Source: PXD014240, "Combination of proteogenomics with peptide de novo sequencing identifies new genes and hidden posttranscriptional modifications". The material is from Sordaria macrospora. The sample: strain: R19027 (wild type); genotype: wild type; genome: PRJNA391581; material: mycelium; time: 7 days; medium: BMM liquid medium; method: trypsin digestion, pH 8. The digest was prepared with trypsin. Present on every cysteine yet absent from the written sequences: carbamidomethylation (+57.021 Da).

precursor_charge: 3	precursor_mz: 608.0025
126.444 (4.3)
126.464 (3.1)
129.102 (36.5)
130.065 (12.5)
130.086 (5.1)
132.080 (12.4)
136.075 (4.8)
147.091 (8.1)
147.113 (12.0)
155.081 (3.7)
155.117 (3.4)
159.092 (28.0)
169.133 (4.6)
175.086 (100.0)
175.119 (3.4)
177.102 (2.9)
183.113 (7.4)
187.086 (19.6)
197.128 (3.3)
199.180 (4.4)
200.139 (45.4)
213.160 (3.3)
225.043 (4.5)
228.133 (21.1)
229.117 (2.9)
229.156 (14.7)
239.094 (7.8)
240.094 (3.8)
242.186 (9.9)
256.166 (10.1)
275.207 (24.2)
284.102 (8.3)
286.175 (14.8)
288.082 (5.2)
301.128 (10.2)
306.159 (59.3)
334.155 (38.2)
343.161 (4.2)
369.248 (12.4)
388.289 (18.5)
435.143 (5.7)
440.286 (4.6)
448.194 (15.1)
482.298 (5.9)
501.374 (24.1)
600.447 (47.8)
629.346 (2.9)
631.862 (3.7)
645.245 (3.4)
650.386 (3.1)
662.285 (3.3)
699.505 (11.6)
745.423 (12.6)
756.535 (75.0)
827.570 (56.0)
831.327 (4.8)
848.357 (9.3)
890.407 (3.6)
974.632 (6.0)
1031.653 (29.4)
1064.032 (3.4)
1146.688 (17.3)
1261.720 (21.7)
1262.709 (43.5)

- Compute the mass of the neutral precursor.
  Subtract 1.00728 from the m/z and multiply the result by 3: 1820.986 Da.

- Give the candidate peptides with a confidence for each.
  {"FWNLDDGFAGVVLLKK": 0.99}

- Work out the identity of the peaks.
  m/z 129.102: y1-H2O
m/z 130.086: y1-NH3
m/z 147.113: y1
m/z 159.092: immonium W
m/z 200.139: internal-NL-CO
m/z 213.160: internal-VL
m/z 228.133: internal-NL
m/z 229.117: internal-LD
m/z 242.186: internal-LK
m/z 256.166: internal-GVV
m/z 275.207: y2
m/z 288.082: internal-DDG
m/z 301.128: internal-WN
m/z 306.159: a2
m/z 334.155: b2
m/z 343.161: internal-NLD
m/z 369.248: internal-GVVL
m/z 388.289: y3
m/z 448.194: b3
m/z 501.374: y4
m/z 600.447: y5
m/z 699.505: y6
m/z 756.535: y7
m/z 827.570: y8
m/z 831.327: b7-NH3
m/z 848.357: b7
m/z 974.632: y9
m/z 1031.653: y10
m/z 1146.688: y11
m/z 1261.720: y12

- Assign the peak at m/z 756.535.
  The signal at m/z 756.535 is annotated y7: the last 7 residues (GVVLLKK), charge 1+.

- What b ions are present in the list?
  b2, b3 and b7.